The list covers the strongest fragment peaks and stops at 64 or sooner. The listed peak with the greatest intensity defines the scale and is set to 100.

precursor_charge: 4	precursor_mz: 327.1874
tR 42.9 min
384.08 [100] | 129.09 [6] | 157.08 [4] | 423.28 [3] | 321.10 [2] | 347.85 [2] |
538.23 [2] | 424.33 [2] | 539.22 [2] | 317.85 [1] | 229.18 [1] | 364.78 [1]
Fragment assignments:
* 129.09 = a(2)
* 347.85 = y(6)²⁺
* 384.08 = y(10)³⁺ or b(4)
Possible peptides: {"GVVKDIIHDPGR": "highly likely, 90%"}
Intensity explained: 86%; Bonds covered: 1 of 11; Precursor neutral mass: 1304.720 Da

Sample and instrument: Source organism: Magallana gigas. Conditions of this sample: material: gill mitochondria; extract: phosphoprotein-enriched mitochondrial proteins. The proteins underwent trypsin digestion. The data were collected using CID fragmentation. The fragment scans are low resolution (about ±0.5 m/z).